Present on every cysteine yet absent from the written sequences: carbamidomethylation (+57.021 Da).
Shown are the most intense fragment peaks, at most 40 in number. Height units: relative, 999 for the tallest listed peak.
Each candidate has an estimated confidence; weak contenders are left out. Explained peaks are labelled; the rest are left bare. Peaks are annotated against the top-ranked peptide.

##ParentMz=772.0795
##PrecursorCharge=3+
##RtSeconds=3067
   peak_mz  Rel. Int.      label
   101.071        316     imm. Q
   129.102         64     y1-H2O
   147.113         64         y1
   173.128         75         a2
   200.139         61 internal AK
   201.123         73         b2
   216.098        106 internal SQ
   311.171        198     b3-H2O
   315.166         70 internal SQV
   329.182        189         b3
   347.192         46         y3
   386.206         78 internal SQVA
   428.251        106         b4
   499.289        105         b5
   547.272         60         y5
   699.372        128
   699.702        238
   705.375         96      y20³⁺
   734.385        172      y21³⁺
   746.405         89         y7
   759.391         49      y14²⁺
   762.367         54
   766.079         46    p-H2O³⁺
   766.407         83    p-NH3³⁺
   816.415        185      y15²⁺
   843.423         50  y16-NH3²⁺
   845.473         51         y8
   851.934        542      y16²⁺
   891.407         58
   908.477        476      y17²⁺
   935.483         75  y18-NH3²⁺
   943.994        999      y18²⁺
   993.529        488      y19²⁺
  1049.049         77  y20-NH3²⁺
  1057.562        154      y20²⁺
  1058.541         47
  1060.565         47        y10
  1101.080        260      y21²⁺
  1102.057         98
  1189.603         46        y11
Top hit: ISQVAIANAEKESQVAKAEAEK
P(correct): 99%
Other candidates: none in contention
Modifications: none
Elemental formula: C98H168N28O36
Calculated monoisotopic mass: 2313.2176 Da
Share of listed intensity explained: 90%
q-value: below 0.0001

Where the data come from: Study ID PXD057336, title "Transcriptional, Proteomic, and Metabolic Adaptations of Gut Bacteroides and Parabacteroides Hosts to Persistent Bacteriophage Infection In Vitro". Proteins were proteolysed with trypsin. Peptides were fragmented with HCD and the spectra were recorded on Orbitrap Exploris 480.